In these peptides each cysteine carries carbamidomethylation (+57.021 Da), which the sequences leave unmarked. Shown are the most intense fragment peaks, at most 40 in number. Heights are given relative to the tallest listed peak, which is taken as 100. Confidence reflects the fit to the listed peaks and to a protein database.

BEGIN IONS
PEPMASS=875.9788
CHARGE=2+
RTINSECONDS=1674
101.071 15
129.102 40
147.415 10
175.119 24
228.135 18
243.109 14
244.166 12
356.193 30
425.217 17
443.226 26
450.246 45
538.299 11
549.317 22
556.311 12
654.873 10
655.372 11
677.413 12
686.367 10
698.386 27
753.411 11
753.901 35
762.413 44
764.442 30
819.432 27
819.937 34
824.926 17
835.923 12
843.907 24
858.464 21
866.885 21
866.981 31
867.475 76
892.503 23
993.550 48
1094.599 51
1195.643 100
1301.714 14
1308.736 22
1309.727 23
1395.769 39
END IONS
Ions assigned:
mz,ion
175.119,y1 +R
450.246,y3 +FQ
549.317,y4 +V
677.413,y5 +K
764.442,y6 +S
892.503,y7 +Q
993.550,y8 +T
1094.599,y9 +T
1195.643,y10 +T
1308.736,y11 +L
654.873,y11++
1395.769,y12 +S
698.386,y12++
762.413,y13++ +Q
819.432,y14++ +N
228.135,b2 +LN
356.193,b3 +Q
443.226,b4 +S
556.311,b5 +L
1301.714,b12
753.411,y13-H2O++
753.901,y13-NH3++
425.217,b4-H2O
538.299,b5-H2O
866.981,parent-H2O++
867.475,parent-NH3++
243.109,NQ internal
101.071,Imm-Q
655.372,y11++ 13C
819.937,y14++ 13C
Sequences that fit: {"LNQSLTTTQSKVFQR": "99%"}
PTMs: none
Precursor mass error: +3.3 ppm
Order not shown by the fragments: F13-Q14

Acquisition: Fragmentation was carried out by HCD. Origin: chemical peptide synthesis.